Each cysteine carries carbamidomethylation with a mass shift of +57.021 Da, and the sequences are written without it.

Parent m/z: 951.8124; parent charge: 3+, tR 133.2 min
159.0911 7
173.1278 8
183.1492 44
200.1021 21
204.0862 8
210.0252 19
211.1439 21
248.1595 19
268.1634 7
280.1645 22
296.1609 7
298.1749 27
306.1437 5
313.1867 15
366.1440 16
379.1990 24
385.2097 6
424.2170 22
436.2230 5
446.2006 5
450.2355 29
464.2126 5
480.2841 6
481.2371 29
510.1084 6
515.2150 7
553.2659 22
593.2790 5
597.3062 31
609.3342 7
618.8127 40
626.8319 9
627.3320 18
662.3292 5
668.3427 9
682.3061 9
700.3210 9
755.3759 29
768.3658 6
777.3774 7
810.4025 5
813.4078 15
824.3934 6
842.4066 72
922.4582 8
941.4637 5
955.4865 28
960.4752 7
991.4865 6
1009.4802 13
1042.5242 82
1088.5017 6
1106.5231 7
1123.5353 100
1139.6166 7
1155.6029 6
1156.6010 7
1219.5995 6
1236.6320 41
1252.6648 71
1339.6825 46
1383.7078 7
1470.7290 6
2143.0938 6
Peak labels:
1123.54	b11
1042.52	y10
842.41	y8
1252.66	y12
1339.68	y13
183.15	internal PI-CO
1236.63	b12
618.81	b12(2+)
597.31	y5
450.24	y4
755.38	y7
481.24	b5
955.49	y9
298.17	internal SPI
379.20	y3
553.27	b11-H2O(2+)
424.22	b4
280.16	internal SPI-H2O
200.10	internal AQ
211.14	internal PI
248.16	y2
366.14	internal FMS
313.19	internal LAQ
1009.48	b10
626.83	y12(2+)
668.34	y6
922.46	b9
296.16	b3
1156.60	y11+i
1106.52	b11-NH3
609.33	b6
268.16	a3
991.49	b10-H2O
1155.60	y11
1219.60	b12-NH3
1470.73	y14
824.39	y8-H2O
385.21	internal SPIS
464.21	b5-NH3
941.46	b18-NH3(2+)
306.14	internal SAF
Interpretation: (pyro)-QLAQGKPSESNIFMSPISISSAFAMTK (very strong)
Elemental formula: C126H201N31O40S2
Precursor mass error: +2.3 ppm
Neutral mass: 2852.415 Da

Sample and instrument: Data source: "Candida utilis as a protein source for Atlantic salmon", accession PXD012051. The sample was prepared from Salmo salar. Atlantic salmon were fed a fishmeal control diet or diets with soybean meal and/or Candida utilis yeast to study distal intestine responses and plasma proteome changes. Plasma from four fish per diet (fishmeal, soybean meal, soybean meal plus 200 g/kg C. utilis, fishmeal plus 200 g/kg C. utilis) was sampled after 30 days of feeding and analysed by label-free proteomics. The protease used was trypsin. The peptides were measured on Q Exactive.